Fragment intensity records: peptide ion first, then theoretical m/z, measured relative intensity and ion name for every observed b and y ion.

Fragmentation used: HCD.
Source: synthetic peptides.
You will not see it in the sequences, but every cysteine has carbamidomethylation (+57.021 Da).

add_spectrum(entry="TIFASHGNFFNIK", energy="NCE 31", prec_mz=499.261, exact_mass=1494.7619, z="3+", peakList=[
    (147.113,272,"y(1)"),
    (215.139,307,"b(2)"),
    (260.197,155,"y(2)"),
    (261.158,16,"y(4)++"),
    (362.207,9,"b(3)"),
    (374.240,111,"y(3)"),
    (488.754,535,"y(8)++"),
    (521.308,79,"y(4)"),
    (532.270,438,"y(9)++"),
    (567.788,302,"y(10)++"),
    (641.322,999,"y(11)++"),
    (668.377,65,"y(5)"),
    (697.864,34,"y(12)++"),
    (782.420,63,"y(6)"),
    (839.441,486,"y(7)"),
    (976.500,97,"y(8)"),
    (1063.532,105,"y(9)"),
    (1134.569,22,"y(10)")
])

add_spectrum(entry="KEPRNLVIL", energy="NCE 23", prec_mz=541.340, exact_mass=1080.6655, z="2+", peakList=[
    (132.102,38,"y(1)"),
    (245.186,213,"y(2)"),
    (258.145,50,"b(2)"),
    (344.254,8,"y(3)"),
    (369.716,19,"b(6)++"),
    (412.771,14,"y(7)++"),
    (419.251,359,"b(7)++"),
    (475.793,999,"b(8)++"),
    (511.299,7,"b(4)"),
    (738.426,27,"b(6)"),
    (824.535,339,"y(7)"),
    (837.494,322,"b(7)"),
    (950.578,63,"b(8)"),
    (953.578,104,"y(8)")
])

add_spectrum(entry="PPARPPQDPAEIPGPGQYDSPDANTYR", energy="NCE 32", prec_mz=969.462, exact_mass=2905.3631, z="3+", peakList=[
    (175.119,97,"y(1)"),
    (195.113,22,"b(2)"),
    (338.182,38,"y(2)"),
    (418.698,28,"y(7)++"),
    (422.251,157,"b(4)"),
    (430.225,241,"b(8)++"),
    (439.230,31,"y(3)"),
    (478.751,29,"b(9)++"),
    (514.270,156,"b(10)++"),
    (553.273,25,"y(4)"),
    (578.791,683,"b(11)++"),
    (624.310,353,"y(5)"),
    (635.333,221,"b(12)++"),
    (683.859,35,"b(13)++"),
    (712.370,31,"b(14)++"),
    (739.337,23,"y(6)"),
    (742.326,247,"y(13)++"),
    (744.415,29,"b(7)"),
    (770.837,60,"y(14)++"),
    (819.363,999,"y(15)++"),
    (836.390,232,"y(7)"),
    (853.436,18,"b(17)++"),
    (859.442,758,"b(8)"),
    (875.905,47,"y(16)++"),
    (923.422,455,"y(8)"),
    (1027.532,28,"b(10)"),
    (1038.449,198,"y(9)"),
    (1156.575,527,"b(11)"),
    (1201.512,206,"y(10)"),
    (1269.659,323,"b(12)"),
    (1329.571,49,"y(11)"),
    (1386.592,71,"y(12)"),
    (1423.733,38,"b(14)"),
    (1483.645,57,"y(13)"),
    (1540.666,82,"y(14)"),
    (1637.719,233,"y(15)")
])

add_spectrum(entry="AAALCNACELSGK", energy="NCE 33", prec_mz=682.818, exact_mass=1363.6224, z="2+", peakList=[
    (143.081,596,"b(2)"),
    (147.113,186,"y(1)"),
    (204.134,246,"y(2)"),
    (214.119,999,"b(3)"),
    (291.166,436,"y(3)"),
    (327.203,198,"b(4)"),
    (404.250,202,"y(4)"),
    (519.721,213,"y(9)++"),
    (533.293,104,"y(5)"),
    (576.263,132,"y(10)++"),
    (693.324,414,"y(6)"),
    (764.361,416,"y(7)"),
    (878.404,656,"y(8)"),
    (1038.434,836,"y(9)"),
    (1151.518,230,"y(10)"),
    (1222.555,95,"y(11)")
])

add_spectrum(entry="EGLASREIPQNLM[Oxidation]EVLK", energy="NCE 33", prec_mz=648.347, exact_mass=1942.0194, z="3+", peakList=[
    (147.113,534,"y(1)"),
    (187.071,416,"b(2)"),
    (260.197,564,"y(2)"),
    (300.155,137,"b(3)"),
    (359.265,170,"y(3)"),
    (374.717,70,"y(6)++"),
    (477.256,51,"b(9)++"),
    (488.308,255,"y(4)"),
    (544.294,932,"y(9)++"),
    (614.326,111,"b(6)"),
    (635.343,537,"y(5)"),
    (743.368,827,"b(7)"),
    (748.427,490,"y(6)"),
    (786.924,301,"y(13)++"),
    (822.443,626,"y(14)++"),
    (856.452,999,"b(8)"),
    (862.470,896,"y(7)"),
    (878.985,138,"y(15)++"),
    (898.964,35,"b(16)++"),
    (907.496,158,"y(16)++"),
    (953.505,65,"b(9)"),
    (990.529,248,"y(8)"),
    (1081.564,46,"b(10)"),
    (1087.582,649,"y(9)"),
    (1195.607,66,"b(11)")
])

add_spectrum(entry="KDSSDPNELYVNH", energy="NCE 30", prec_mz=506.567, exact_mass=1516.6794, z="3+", peakList=[
    (156.077,579,"y(1)"),
    (166.084,44,"b(3)++"),
    (244.129,52,"b(2)"),
    (266.629,165,"y(4)++"),
    (270.120,661,"y(2)"),
    (315.640,42,"b(6)++"),
    (323.171,55,"y(5)++"),
    (331.161,33,"b(3)"),
    (369.188,520,"y(3)"),
    (372.662,61,"b(7)++"),
    (418.193,38,"b(4)"),
    (437.183,172,"b(8)++"),
    (493.241,76,"y(8)++"),
    (532.251,999,"y(4)"),
    (533.220,849,"b(5)"),
    (575.257,4,"b(10)++"),
    (630.273,84,"b(6)"),
    (645.336,235,"y(5)"),
    (744.316,255,"b(7)"),
    (774.378,71,"y(6)"),
    (873.358,289,"b(8)"),
    (888.421,21,"y(7)"),
    (986.443,46,"b(9)")
])

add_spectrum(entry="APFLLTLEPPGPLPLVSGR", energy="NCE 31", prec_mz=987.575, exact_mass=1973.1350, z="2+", peakList=[
    (169.097,32,"b(2)"),
    (175.119,35,"y(1)"),
    (232.140,11,"y(2)"),
    (316.166,86,"b(3)"),
    (319.172,24,"y(3)"),
    (418.241,7,"y(4)"),
    (429.250,107,"b(4)"),
    (496.798,12,"y(10)++"),
    (542.334,67,"b(5)"),
    (545.324,117,"y(11)++"),
    (628.378,42,"y(6)"),
    (643.381,39,"b(6)"),
    (756.465,27,"b(7)"),
    (838.515,12,"y(8)"),
    (885.508,54,"b(8)"),
    (895.536,34,"y(9)"),
    (992.589,80,"y(10)"),
    (1089.641,999,"y(11)"),
    (1218.684,138,"y(12)"),
    (1331.768,79,"y(13)"),
    (1432.816,105,"y(14)"),
    (1545.900,38,"y(15)")
])